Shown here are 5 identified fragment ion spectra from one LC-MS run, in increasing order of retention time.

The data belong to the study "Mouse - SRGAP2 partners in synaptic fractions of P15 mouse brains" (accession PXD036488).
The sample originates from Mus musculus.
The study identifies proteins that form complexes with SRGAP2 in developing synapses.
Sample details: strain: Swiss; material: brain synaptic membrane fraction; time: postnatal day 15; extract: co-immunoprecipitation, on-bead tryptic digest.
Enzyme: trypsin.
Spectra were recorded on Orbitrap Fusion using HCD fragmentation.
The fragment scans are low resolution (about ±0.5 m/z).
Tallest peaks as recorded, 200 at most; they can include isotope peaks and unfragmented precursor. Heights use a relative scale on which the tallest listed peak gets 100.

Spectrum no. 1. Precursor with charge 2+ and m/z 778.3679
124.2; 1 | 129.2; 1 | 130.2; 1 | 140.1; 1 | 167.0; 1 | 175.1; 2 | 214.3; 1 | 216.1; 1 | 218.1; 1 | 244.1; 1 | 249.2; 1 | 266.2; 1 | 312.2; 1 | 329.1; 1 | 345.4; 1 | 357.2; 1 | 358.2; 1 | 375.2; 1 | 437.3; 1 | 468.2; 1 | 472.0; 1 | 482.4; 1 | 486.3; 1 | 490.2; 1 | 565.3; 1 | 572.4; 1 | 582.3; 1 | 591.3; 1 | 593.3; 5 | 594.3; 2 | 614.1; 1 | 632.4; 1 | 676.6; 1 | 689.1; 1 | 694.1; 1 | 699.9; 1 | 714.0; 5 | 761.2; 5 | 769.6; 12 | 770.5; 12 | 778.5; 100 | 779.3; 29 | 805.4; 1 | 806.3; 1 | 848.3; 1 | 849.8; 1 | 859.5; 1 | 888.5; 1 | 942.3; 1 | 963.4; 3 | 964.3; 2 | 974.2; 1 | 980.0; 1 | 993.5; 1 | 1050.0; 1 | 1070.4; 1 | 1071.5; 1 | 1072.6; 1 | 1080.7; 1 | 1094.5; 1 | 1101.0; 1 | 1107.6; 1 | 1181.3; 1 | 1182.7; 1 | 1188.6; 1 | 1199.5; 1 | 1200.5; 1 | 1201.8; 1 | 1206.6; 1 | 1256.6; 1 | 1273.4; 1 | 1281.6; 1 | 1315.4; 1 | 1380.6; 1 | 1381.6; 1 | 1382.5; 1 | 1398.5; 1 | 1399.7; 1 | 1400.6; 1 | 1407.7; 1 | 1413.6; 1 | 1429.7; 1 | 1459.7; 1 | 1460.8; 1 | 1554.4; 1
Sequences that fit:
1. EAREQHPDMSVTR	99%
Mods: none
Matched intensity: 18%
Cleavages seen: 10 of 12
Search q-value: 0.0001
Residues whose order the peaks leave open: A2-R3, V11-T12
Assigned peaks: 175.1 y1, 375.2 y3, 468.2 b4-H2O, 486.3 b4, 593.3 y5, 594.3 y5 iso1, 614.1 b5, 714.0 y12²⁺, 769.6 prec-H2O²⁺, 805.4 y7, 848.3 b7, 942.3 y8, 963.4 b8, 964.3 b8 iso1, 1070.4 y9, 1071.5 y9 iso1, 1094.5 b9, 1199.5 y10, 1200.5 y10 iso1, 1381.6 b12, 1382.5 b12 iso1

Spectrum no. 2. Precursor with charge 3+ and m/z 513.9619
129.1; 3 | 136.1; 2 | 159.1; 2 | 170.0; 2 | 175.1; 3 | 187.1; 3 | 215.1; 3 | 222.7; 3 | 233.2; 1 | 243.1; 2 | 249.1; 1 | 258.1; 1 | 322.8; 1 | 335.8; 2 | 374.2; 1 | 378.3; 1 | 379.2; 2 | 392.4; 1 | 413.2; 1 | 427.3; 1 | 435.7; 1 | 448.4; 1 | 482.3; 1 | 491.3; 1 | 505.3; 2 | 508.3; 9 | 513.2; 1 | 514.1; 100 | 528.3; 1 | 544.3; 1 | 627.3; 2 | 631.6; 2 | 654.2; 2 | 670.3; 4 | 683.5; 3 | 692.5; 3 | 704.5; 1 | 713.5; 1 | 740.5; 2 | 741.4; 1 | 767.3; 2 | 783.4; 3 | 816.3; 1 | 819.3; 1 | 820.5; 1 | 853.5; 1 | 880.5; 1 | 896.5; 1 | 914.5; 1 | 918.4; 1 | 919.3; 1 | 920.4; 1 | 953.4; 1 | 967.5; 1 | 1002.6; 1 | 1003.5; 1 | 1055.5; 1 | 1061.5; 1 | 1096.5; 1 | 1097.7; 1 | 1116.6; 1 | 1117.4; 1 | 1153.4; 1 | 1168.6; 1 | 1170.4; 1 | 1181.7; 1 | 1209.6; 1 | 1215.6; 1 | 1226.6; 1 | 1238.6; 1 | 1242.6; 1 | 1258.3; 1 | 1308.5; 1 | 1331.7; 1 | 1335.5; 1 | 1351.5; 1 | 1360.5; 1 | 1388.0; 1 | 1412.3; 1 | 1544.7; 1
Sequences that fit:
1. RQQQELIAELRR	99%
Mods: none
Matched intensity: 23%
Cleavages seen: 9 of 11
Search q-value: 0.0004
Residues whose order the peaks leave open: Q4-E5
Assigned peaks: 129.1 a1, 175.1 y1, 222.7 y3²⁺, 322.8 y5²⁺, 335.8 b5²⁺, 379.2 y6²⁺, 392.4 b6²⁺, 413.2 b3, 435.7 y7²⁺, 491.3 y8-H2O²⁺, 508.3 prec-H2O³⁺, 627.3 y5-NH3, 670.3 b5, 683.5 b11²⁺, 692.5 y11²⁺, 783.4 b6, 853.5 y7-NH3, 896.5 b7, 967.5 b8, 1096.5 b9, 1097.7 b9 iso1, 1209.6 b10

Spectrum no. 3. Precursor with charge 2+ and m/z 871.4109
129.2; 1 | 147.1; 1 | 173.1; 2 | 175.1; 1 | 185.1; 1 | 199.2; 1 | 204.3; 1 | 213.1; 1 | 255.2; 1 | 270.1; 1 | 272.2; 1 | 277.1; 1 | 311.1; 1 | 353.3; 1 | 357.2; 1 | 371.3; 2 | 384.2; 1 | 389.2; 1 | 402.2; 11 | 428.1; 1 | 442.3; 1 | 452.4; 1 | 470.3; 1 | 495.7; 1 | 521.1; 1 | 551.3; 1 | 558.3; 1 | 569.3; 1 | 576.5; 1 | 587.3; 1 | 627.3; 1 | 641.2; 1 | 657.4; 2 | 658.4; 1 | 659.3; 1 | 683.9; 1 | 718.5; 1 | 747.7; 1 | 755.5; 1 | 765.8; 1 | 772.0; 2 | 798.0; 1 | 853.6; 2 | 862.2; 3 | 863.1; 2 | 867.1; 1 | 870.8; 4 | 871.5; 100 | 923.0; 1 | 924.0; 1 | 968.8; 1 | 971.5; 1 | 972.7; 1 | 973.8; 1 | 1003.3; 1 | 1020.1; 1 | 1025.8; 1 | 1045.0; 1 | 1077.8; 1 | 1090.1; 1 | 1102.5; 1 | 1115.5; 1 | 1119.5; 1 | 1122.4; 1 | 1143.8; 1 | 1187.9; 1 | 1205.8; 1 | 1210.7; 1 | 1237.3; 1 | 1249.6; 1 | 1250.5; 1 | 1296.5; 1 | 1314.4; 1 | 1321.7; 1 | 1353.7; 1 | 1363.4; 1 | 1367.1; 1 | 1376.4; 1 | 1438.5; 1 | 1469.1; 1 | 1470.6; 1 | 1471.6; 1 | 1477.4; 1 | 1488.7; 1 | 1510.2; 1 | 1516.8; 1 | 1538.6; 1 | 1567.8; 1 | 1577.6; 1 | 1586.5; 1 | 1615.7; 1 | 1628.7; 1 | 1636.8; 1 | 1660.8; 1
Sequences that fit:
1. LSSTSFMSEQSERPR	99%
Mods: none
Matched intensity: 9%
Cleavages seen: 5 of 14
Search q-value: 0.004
Residues whose order the peaks leave open: L1-T4, S5-F6, M7-E12
Assigned peaks: 173.1 a2, 175.1 y1, 255.2 y2-NH3, 270.1 b3-H2O, 272.2 y2, 371.3 b4-H2O, 389.2 b4, 428.1 y3, 627.3 y5-NH3, 862.2 prec-H2O²⁺, 971.5 y8-NH3, 1102.5 y9-NH3, 1119.5 y9, 1249.6 y10-NH3, 1250.5 y10-NH3 iso1, 1296.5 b12-H2O, 1314.4 b12, 1353.7 y11, 1470.6 b13, 1567.8 b14

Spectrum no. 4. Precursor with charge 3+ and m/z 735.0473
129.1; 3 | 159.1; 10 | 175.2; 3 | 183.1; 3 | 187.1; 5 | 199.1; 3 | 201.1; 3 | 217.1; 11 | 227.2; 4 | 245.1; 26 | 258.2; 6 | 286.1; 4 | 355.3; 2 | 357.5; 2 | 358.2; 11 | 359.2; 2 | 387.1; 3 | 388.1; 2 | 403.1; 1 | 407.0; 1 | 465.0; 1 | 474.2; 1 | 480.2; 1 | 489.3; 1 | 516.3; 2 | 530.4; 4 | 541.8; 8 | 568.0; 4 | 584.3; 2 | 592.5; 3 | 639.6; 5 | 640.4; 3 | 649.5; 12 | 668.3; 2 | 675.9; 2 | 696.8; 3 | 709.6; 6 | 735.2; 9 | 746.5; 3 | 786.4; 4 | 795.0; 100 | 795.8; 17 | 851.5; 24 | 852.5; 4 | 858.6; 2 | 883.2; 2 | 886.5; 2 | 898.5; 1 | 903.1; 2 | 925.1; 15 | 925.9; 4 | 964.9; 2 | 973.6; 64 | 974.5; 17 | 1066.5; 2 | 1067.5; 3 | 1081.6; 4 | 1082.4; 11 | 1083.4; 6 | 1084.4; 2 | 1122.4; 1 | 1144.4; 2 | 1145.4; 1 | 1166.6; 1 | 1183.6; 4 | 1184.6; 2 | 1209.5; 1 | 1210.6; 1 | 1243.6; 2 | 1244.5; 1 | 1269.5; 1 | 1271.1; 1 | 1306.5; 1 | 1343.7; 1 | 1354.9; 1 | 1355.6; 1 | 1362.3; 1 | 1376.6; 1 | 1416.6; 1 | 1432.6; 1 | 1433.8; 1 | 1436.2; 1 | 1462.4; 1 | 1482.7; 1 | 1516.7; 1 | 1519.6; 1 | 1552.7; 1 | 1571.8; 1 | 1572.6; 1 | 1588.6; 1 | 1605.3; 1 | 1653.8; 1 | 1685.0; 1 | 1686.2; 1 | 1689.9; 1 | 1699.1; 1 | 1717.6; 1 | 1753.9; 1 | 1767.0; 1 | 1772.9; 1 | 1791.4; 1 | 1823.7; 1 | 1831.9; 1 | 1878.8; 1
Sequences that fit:
1. SAVPFLPVNPEYSATRNQGR	90%
Mods: none
Matched intensity: 50%
Cleavages seen: 8 of 19
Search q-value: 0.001
Residues whose order the peaks leave open: S1-A2, N9-G19
Assigned peaks: 159.1 b2, 175.2 y1, 258.2 b3, 355.3 b4, 530.4 y14³⁺, 649.5 y17³⁺ or b12-NH3²⁺, 696.8 y12²⁺, 746.5 y13²⁺, 795.0 y14²⁺, 851.5 y15²⁺, 925.1 y16²⁺, 973.6 y17²⁺

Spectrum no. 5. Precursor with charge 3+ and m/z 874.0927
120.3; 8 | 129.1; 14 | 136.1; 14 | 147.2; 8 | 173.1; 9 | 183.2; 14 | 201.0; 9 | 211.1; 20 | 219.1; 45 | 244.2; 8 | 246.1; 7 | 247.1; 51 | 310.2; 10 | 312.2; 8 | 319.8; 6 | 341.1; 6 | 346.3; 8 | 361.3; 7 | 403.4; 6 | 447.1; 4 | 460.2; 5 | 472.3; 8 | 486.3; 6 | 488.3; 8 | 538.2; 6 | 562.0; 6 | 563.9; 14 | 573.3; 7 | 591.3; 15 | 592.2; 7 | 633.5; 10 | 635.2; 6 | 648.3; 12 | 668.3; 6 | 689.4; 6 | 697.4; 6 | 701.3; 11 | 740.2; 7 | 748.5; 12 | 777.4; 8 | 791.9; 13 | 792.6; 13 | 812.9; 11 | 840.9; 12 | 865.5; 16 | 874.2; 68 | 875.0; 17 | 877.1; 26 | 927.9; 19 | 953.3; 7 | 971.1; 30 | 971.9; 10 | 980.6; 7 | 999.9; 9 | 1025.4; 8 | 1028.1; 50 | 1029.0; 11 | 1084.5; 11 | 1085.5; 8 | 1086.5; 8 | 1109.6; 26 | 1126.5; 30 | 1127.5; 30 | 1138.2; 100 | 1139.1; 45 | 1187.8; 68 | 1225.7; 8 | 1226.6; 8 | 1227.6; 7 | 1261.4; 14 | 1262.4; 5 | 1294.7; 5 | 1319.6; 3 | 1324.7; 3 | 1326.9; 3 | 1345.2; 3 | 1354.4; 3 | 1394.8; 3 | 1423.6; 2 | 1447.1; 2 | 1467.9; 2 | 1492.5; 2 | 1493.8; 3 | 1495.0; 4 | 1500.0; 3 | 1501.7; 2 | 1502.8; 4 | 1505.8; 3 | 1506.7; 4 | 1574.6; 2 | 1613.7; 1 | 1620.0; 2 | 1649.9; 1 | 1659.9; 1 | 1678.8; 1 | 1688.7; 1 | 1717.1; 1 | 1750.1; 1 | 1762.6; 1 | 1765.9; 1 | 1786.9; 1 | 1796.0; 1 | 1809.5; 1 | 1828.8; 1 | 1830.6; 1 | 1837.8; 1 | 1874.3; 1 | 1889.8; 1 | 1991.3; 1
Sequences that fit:
1. VFVGYNSTGAELRHWSDMLANPR	99%
Mods: none
Matched intensity: 41%
Cleavages seen: 12 of 22
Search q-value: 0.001
Residues whose order the peaks leave open: G9-A10, L12-R13, H14-D17, M18-R23
Assigned peaks: 120.3 imm F, 136.1 imm Y, 219.1 a2, 247.1 b2, 346.3 b3, 403.4 b4, 701.3 y6, 748.5 y12²⁺, 812.9 y13²⁺, 877.1 y15²⁺, 927.9 y16²⁺, 971.1 y17²⁺, 1028.1 y18²⁺, 1138.2 y20²⁺, 1187.8 y21²⁺, 1226.6 y10, 1227.6 y10 iso1, 1261.4 y22²⁺, 1394.8 b13